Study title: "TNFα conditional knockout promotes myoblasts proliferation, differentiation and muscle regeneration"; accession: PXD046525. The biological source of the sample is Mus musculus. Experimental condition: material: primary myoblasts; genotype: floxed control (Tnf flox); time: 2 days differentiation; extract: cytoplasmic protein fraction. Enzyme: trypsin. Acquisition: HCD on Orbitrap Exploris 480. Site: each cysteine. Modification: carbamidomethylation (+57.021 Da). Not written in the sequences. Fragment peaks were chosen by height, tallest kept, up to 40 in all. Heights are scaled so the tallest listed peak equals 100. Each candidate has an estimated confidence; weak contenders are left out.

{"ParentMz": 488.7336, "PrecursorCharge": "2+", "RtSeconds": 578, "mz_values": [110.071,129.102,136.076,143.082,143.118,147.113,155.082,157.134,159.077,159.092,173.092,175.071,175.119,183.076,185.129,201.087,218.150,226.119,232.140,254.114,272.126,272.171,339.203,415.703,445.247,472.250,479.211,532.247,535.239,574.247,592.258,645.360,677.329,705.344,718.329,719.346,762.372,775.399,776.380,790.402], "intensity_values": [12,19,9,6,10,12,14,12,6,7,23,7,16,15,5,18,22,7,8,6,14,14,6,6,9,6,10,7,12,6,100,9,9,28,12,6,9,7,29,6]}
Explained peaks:
129.10 y1-H2O+
143.08 int(AA)
147.11 y1+
157.13 int(AL-CO)
173.09 a2+
183.08 b2-H2O+
185.13 int(AL)
201.09 b2+
218.15 y2+
254.11 b3-H2O+
272.13 b3+
415.70 y9-NH3++
535.24 y5+
574.25 y6-H2O+
592.26 y6+
705.34 y7+
776.38 y8+
Rank 1: EAALGSDDAK
Estimated probability: 99%
Formula: C39H65N11O18 | Theoretical neutral mass: 975.4509 Da | Protein match: Signal transducer and activator of transcription (Stat2, Q3UDU1) | Protein positions: 46-55 | Species: Mus musculus | Neutral mass: 975.453 Da